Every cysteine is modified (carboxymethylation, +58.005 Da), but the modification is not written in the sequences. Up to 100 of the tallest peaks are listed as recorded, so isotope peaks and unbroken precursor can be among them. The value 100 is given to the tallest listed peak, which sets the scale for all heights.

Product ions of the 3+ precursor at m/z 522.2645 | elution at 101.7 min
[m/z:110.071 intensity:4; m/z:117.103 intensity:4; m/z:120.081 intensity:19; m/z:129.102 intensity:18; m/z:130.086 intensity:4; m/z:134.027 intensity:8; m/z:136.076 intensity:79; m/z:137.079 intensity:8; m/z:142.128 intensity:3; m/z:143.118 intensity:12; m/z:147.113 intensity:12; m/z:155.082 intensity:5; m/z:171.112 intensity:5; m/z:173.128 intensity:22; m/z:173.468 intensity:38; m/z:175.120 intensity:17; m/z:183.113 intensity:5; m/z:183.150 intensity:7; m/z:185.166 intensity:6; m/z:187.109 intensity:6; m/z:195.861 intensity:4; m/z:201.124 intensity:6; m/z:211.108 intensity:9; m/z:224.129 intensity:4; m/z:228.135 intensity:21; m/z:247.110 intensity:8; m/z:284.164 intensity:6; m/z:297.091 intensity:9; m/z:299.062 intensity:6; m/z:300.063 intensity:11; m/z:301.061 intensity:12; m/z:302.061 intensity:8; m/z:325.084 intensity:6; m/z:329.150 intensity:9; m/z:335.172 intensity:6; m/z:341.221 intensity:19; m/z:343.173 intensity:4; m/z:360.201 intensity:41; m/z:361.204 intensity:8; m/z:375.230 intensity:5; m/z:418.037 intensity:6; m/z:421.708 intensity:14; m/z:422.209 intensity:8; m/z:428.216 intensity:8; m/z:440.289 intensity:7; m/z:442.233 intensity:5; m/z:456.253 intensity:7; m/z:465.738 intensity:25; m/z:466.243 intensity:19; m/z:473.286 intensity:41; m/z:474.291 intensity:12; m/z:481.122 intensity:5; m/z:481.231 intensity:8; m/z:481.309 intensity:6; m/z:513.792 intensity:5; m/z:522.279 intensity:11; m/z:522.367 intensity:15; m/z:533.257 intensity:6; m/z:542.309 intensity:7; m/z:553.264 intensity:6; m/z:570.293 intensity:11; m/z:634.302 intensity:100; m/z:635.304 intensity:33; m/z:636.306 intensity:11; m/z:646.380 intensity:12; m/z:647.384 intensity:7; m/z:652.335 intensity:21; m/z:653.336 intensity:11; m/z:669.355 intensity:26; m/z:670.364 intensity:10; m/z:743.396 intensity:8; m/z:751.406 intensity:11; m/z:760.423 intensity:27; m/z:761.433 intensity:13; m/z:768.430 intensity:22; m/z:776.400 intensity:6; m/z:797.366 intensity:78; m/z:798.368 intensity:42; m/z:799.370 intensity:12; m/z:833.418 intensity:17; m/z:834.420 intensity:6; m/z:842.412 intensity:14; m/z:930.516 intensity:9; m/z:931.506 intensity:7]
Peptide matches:
#1 VQLVDNVYCIGQR	very strong, 99%
Modifications: only the fixed ones | Elemental formula: C67H109N19O22S | Calculated monoisotopic mass: 1563.7715 Da | Cleavages seen: 9 of 12 | Protein match: Cytoplasmic protein NCK2 (NCK2, O43639) | Protein positions: 335-347 | Precursor neutral mass: 1563.772 Da
Fragment ions: y5 at 634.302; imm(Y) at 136.076; y6 at 797.366; y6 13C at 798.368; y4 at 473.286; y3 at 360.201; y5 13C at 635.304; b6 at 669.355; b7 at 768.430; b2 at 228.135; b6-NH3 at 652.335; b3 at 341.221; y1 at 175.120; y6 13C2 at 799.370; y4 13C at 474.291; b7-NH3 at 751.406; y5 13C2 at 636.306; b6-NH3 13C at 653.336; b6 13C at 670.364; int. VDN at 329.150; b2-NH3 at 211.108; imm(Y) 13C at 137.079; int. VDNV at 428.216; y3 13C at 361.204; b4 at 440.289; int. LVDN at 442.233; y3-NH3 at 343.173

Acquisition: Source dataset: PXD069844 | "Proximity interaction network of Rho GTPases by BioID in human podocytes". Sample from Homo sapiens. Sample conditions: material: immortalized podocytes, streptavidin pulldown; treatment: BioID bait Rac1; genotype: nucleotide-free mutant. The protein sample was treated with trypsin for digestion. The instrument was Orbitrap Fusion.